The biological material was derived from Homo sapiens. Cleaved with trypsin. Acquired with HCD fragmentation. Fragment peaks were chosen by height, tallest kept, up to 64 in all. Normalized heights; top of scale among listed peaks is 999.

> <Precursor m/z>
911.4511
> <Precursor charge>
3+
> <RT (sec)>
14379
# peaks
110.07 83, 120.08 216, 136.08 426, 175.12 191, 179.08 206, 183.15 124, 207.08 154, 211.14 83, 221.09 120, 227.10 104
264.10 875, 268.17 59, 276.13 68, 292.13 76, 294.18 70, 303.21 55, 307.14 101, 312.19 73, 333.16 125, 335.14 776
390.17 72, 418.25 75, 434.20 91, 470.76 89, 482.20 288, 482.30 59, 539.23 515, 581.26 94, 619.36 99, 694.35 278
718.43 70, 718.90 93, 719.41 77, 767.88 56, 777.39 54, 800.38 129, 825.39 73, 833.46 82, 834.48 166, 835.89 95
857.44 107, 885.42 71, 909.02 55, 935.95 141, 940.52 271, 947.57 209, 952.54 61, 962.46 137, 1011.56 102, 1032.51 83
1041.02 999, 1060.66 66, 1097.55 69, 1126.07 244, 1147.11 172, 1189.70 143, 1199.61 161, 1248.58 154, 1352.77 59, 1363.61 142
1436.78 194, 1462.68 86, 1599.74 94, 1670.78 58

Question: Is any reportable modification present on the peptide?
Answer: Yes. To report: carbamylation on the N-terminus.

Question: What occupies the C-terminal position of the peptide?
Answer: The residue is arginine (R).

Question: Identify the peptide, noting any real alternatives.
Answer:
1) (+43.01)-YGAFGLPITVAHVDGQTHMLFGSDR, 0.99

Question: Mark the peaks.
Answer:
- 110.07: imm(H)
- 120.08: imm(F)
- 136.08: imm(Y)
- 175.12: y1
- 179.08: a1
- 183.15: int(LP-CO)
- 207.08: b1
- 211.14: int(LP)
- 264.10: b2
- 268.17: int(GLP)
- 276.13: int(GAF)
- 292.13: int(FGS)
- 294.18: int(PIT-H2O)
- 307.14: a3
- 312.19: int(PIT)
- 333.16: int(GAFG)
- 335.14: b3
- 434.20: y4
- 482.20: b4
- 482.30: int(PITVA)
- 539.23: b5
- 619.36: int(PITVAH)
- 694.35: y6
- 800.38: y14²⁺
- 825.39: y7
- 835.89: y15²⁺
- 885.42: y16²⁺
- 935.95: y17²⁺
- 1032.51: y19-NH3²⁺
- 1041.02: y19²⁺
- 1097.55: y20²⁺
- 1126.07: y21²⁺
- 1199.61: y22²⁺
- 1248.58: y11
- 1363.61: y12
- 1462.68: y13
- 1599.74: y14
- 1670.78: y15

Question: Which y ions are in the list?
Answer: y1, y4, y6, y7, y11, y12, y13, y14, y15, y16, y17, y19, y20, y21 and y22.

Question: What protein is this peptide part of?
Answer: Glutathione S-transferase kappa 1 (GSTK1, Q9Y2Q3), residues 178 to 202.